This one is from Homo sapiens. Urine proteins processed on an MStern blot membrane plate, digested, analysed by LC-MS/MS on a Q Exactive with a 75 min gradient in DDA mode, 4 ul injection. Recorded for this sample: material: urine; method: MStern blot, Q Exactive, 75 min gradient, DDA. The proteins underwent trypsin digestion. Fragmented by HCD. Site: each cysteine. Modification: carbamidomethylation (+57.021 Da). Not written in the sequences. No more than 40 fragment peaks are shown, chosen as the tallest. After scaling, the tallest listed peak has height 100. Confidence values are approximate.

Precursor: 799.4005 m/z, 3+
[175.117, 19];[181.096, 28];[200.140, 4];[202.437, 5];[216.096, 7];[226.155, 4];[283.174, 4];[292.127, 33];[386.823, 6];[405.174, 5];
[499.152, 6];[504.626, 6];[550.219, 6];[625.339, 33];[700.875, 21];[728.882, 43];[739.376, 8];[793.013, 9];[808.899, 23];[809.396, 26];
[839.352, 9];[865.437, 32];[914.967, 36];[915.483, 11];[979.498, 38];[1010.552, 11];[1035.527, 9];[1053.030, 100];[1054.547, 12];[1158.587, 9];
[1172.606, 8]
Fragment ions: {"1053.030": "y19^2", "728.882": "y14^2", "979.498": "y18^2", "914.967": "y17^2", "292.127": "b2", "865.437": "y16^2", "809.396": "y15^2 13C", "808.899": "y15^2", "175.117": "y1", "1035.527": "y10", "739.376": "y6", "550.219": "b4-18", "405.174": "int(QFE)"}
Proposed peptide: YQFEVLCPAPRPGAASNLSYR
How sure: very likely, 90%
PTMs: only the fixed ones
Molecular formula: C107H162N30O31S
Calculated monoisotopic mass: 2395.1743 Da
Precursor mass error: +2.2 ppm
Intensity explained: 66%
Bonds covered: 9 of 20
Protein: C-type lectin domain family 14 member A (CLEC14A, Q86T13)
Protein's organism: Homo sapiens
Order not shown by the fragments: Y1-Q2, P8-R11, P12-A15, S16-Y20